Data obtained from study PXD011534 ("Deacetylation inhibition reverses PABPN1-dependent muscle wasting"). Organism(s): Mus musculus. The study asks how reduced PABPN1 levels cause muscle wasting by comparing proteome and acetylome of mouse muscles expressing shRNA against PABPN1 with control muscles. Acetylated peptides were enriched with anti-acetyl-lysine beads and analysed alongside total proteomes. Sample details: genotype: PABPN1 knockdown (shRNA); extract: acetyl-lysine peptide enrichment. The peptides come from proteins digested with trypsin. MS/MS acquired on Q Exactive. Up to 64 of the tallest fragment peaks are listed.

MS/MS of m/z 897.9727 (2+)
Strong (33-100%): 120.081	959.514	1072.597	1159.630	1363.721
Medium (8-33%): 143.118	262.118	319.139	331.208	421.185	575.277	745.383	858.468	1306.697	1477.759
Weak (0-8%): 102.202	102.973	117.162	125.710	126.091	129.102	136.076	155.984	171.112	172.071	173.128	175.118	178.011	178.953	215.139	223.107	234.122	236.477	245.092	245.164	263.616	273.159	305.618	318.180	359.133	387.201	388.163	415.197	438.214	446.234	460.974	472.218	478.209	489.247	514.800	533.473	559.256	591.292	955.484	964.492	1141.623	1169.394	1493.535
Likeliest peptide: GIFNGFSITLK[Acetyl]EDGVR
Confidence: 99%
Modified residues: acetylation on K11 | Molecular formula: C81H127N21O25 | Precursor mass error: -0.2 ppm | Matched intensity: 87% | Bonds covered: 13 of 15 | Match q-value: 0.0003 | Taxon: Mus musculus
Annotation:
| m/z | ion |
|---|---|
| 175.118 | y1 +R |
| 331.208 | y3 +GV |
| 446.234 | y4 +D |
| 575.277 | y5 +E |
| 745.383 | y6 +K[Acetyl] |
| 858.468 | y7 +L |
| 959.514 | y8 +T |
| 1072.597 | y9 +I |
| 1159.630 | y10 +S |
| 1306.697 | y11 +F |
| 1363.721 | y12 +G |
| 1477.759 | y13 +N |
| 171.112 | b2 +GI |
| 318.180 | b3 +F |
| 489.247 | b5 +NG |
| 1141.623 | y10-H2O |
| 415.197 | b4-NH3 |
| 472.218 | b5-NH3 |
| 143.118 | a2 |
| 172.071 | internal NG |
| 215.139 | internal IT |
| 234.122 | internal FN-CO |
| 262.118 | internal FN |
| 319.139 | internal FNG |
| 120.081 | imm(F) |
| 126.091 | imm(K(ac)-NH3) |